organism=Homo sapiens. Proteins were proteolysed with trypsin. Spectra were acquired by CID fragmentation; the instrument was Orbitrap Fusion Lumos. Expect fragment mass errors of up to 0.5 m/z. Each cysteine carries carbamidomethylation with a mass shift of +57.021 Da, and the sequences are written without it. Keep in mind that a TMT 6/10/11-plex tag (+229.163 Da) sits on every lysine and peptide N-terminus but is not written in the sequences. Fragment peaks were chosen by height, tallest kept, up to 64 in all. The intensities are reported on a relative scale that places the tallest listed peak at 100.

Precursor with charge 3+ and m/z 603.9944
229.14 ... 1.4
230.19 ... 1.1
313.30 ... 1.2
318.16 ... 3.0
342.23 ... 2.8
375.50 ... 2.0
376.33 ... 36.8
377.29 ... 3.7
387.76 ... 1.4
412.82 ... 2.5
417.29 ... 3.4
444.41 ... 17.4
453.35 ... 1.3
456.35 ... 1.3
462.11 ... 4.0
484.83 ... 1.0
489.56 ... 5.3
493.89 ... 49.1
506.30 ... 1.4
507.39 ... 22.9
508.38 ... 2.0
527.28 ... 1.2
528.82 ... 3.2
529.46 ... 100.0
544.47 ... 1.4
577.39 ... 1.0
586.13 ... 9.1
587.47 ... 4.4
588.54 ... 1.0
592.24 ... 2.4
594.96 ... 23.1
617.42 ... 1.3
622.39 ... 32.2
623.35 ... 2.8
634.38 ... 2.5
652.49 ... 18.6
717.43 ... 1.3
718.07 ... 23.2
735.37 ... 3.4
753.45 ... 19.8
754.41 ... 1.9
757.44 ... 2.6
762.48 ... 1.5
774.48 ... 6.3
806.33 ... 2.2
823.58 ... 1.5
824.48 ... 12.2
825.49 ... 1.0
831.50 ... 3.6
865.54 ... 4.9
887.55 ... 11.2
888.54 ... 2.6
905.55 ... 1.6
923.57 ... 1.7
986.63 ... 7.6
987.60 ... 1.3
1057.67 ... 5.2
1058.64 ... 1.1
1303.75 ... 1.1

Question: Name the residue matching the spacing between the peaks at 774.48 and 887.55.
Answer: The gap amounts to 113.07; the matching residue is leucine or isoleucine (L/I) at residue mass 113.08.

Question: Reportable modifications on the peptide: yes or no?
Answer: Nope.

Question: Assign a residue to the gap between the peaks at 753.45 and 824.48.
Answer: Peak-to-peak difference 71.03; matches alanine (A), residue mass 71.04.

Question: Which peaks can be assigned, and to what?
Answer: 376.33 [y1], 507.39 [y2], 622.39 [y3], 753.45 [y4], 824.48 [y5], 412.82 [y5²⁺], 923.57 [y6], 774.48 [b6], 887.55 [b7], 444.41 [b7²⁺], 986.63 [b8], 493.89 [b8²⁺], 1057.67 [b9], 529.46 [b9²⁺], 594.96 [b10²⁺], 1303.75 [b11], 652.49 [b11²⁺], 718.07 [b12²⁺], 735.37 [y4-H2O], 586.13 [b10-H2O²⁺], 508.38 [y2 iso1], 623.35 [y3 iso1], 754.41 [y4 iso1], 825.49 [y5 iso1], 888.54 [b7 iso1], 987.60 [b8 iso1], 1058.64 [b9 iso1]

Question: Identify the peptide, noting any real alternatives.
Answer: GVGAMEIVAMDMK
Match probability: 0.99

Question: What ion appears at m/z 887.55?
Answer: For m/z 887.55, the assignment is b7: the first 7 residues (GVGAMEI), charge 1+.

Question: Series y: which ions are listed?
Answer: y1, y2, y3, y4, y5 and y6.

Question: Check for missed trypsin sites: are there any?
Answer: No missed cleavages.

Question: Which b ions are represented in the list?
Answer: b6, b7, b8, b9, b10, b11 and b12.